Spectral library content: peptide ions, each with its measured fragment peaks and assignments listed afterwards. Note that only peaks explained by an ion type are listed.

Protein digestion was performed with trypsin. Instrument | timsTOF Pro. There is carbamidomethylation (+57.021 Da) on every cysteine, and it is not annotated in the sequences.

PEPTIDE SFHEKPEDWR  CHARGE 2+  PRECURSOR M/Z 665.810
267.108 = 13 int HE
354.154 = 14 b3-H2O
361.196 = 42 y2
372.167 = 16 b3
395.204 = 5 int HEK
473.210 = 5 a4
476.224 = 5 y3
501.207 = 16 b4
548.760 = 26 y8++
611.292 = 4 b5-H2O
622.288 = 4 y9++
629.303 = 4 b5
685.296 = 4 y5-NH3
702.319 = 55 y5
830.416 = 35 y6
942.440 = 4 y7-NH3
953.407 = 3 b8-NH3
959.459 = 27 y7
970.419 = 19 b8
1096.522 = 10 y8
1330.616 = 100 p
ID confidence: confident, 99%

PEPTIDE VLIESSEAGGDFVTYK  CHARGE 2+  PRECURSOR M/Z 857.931
243.134 = 11 int IE
326.239 = 13 b3
411.223 = 21 y3
455.287 = 13 b4
510.291 = 18 y4
524.305 = 9 b5-H2O
542.319 = 14 b5
657.359 = 22 y5
740.381 = 17 b7-H2O
886.427 = 100 y8
957.465 = 64 y9
1086.510 = 19 y10
1173.546 = 43 y11
1260.571 = 68 y12
1389.611 = 40 y13
1484.685 = 22 y14-H2O
1502.703 = 18 y14
ID confidence: confident, 99%

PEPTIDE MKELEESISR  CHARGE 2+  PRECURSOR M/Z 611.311
245.122 = 1 y2-NH3
260.142 = 3 b2
262.149 = 1 y2
371.171 = 4 b3-H2O
375.233 = 2 y3
389.184 = 12 b3
462.267 = 11 y4
501.219 = 1 int ELEE
502.268 = 3 b4
573.297 = 3 y5-H2O
591.309 = 22 y5
602.304 = 3 p-H2O++
631.312 = 2 b5
702.337 = 5 y6-H2O
720.351 = 43 y6
815.423 = 3 y7-H2O
833.435 = 61 y7
944.466 = 13 y8-H2O
962.478 = 100 y8
1090.573 = 36 y9
1221.612 = 20 p
ID confidence: confident, 99%

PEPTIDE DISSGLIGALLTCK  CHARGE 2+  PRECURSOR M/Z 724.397
307.140 = 7 y2
345.176 = 5 int ISSG
408.188 = 12 y3
432.206 = 6 a5
442.191 = 8 b5-H2O
460.200 = 11 b5
521.272 = 16 y4
573.292 = 6 b6
634.354 = 17 y5
762.415 = 100 y7
875.501 = 70 y8
988.575 = 8 y9
1045.596 = 18 y10
1132.642 = 12 y11
ID confidence: confident, 99%